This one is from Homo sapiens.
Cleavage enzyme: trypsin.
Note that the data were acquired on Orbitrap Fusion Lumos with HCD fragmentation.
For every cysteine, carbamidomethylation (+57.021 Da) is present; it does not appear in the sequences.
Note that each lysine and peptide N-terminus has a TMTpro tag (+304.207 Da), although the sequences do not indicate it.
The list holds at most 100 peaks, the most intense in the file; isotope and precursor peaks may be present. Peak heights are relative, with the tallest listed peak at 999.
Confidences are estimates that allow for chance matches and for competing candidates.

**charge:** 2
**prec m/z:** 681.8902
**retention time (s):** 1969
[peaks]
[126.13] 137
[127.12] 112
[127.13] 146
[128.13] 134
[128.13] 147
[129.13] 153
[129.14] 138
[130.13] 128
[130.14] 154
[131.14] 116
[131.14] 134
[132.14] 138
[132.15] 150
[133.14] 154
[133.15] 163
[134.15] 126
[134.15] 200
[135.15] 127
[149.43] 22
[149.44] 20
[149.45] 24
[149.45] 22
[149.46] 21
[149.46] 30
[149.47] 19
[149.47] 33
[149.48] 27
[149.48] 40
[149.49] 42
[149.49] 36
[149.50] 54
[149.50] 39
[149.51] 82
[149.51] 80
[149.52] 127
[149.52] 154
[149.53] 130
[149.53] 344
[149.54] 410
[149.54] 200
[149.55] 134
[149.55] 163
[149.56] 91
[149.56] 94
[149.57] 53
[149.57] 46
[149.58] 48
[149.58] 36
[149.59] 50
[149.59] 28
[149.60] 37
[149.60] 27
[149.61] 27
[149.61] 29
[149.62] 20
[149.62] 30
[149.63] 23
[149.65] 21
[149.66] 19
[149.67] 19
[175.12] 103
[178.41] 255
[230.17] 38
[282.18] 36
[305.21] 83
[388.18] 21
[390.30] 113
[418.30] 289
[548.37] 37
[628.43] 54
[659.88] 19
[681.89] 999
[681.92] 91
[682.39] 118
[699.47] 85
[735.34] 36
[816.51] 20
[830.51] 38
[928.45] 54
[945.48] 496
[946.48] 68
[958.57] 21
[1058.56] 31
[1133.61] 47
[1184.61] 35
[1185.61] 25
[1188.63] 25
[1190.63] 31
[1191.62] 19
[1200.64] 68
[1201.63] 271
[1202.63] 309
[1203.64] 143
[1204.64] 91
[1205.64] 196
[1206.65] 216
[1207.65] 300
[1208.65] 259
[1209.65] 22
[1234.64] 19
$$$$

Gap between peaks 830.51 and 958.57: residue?
The two peaks differ by 128.06; this matches glutamine (Q), residue mass 128.06.

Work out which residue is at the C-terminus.
It is arginine (R).

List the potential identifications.
LPLAMQTER 0.99

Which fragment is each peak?
* 126.13 = reporter
* 127.12 = reporter
* 127.13 = reporter
* 128.13 = reporter
* 128.13 = reporter
* 129.13 = reporter
* 129.14 = reporter
* 130.13 = reporter
* 130.14 = reporter
* 131.14 = reporter
* 131.14 = reporter
* 132.14 = reporter
* 132.15 = reporter
* 133.14 = reporter
* 133.15 = reporter
* 134.15 = reporter
* 134.15 = reporter
* 135.15 = reporter
* 175.12 = y1+
* 282.18 = int PLA
* 305.21 = intact tag
* 388.18 = y3-NH3+
* 390.30 = a1+
* 418.30 = b1+
* 628.43 = b3+
* 681.89 = prec++
* 682.39 = prec++ isotope
* 699.47 = b4+
* 735.34 = y6+
* 830.51 = b5+
* 928.45 = y8-NH3+
* 945.48 = y8+
* 946.48 = y8+ isotope
* 958.57 = b6+

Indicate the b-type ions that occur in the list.
b1, b3, b4, b5 and b6.